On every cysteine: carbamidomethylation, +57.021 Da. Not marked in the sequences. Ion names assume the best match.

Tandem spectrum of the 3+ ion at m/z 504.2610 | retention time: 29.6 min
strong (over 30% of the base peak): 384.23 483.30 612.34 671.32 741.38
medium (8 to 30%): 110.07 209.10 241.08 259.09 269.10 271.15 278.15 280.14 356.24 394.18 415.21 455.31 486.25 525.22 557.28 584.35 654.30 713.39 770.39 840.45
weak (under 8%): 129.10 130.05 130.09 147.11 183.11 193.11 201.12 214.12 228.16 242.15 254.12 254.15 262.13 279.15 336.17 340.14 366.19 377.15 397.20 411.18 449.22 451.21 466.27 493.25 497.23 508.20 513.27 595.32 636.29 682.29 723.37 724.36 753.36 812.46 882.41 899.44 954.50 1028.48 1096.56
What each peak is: 147.11 -> y1 | 278.15 -> y2 | 415.21 -> y3 | 486.25 -> y4 | 557.28 -> y5 | 279.15 -> y5^2 | 671.32 -> y6 | 336.17 -> y6^2 | 770.39 -> y7 | 899.44 -> y8 | 1028.48 -> y9 | 271.15 -> b2 | 384.23 -> b3 | 483.30 -> b4 | 242.15 -> b4^2 | 612.34 -> b5 | 741.38 -> b6 | 840.45 -> b7 | 954.50 -> b8 | 513.27 -> b9^2 | 1096.56 -> b10 | 129.10 -> y1-H2O | 130.09 -> y1-NH3 | 397.20 -> y3-H2O | 654.30 -> y6-NH3 | 753.36 -> y7-NH3 | 882.41 -> y8-NH3 | 254.12 -> b2-NH3 | 466.27 -> b4-NH3 | 595.32 -> b5-NH3 | 723.37 -> b6-H2O | 724.36 -> b6-NH3 | 356.24 -> a3 | 455.31 -> a4 | 584.35 -> a5 | 713.39 -> a6 | 812.46 -> a7 | 209.10 -> int AH | 214.12 -> int VN | 241.08 -> int EE-H2O | 259.09 -> int EE | 269.10 -> int HM | 280.14 -> int AAH | 340.14 -> int AHM | 394.18 -> int NAAH | 411.18 -> int AAHM | 110.07 -> immonium H
Putative IDs:
- RNLVEEVNAAHMK (prob. 99%)
Modified residues: none; Theoretical neutral mass: 1509.7722 Da; Share of listed intensity explained: 91%; Cleavages seen: 11 of 12; Species: Homo sapiens; Neutral mass: 1509.761 Da; Residues the ladder does not order: R1-N2

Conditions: The biological material was derived from Homo sapiens. The enzyme used for digestion was trypsin. Fragmentation | HCD.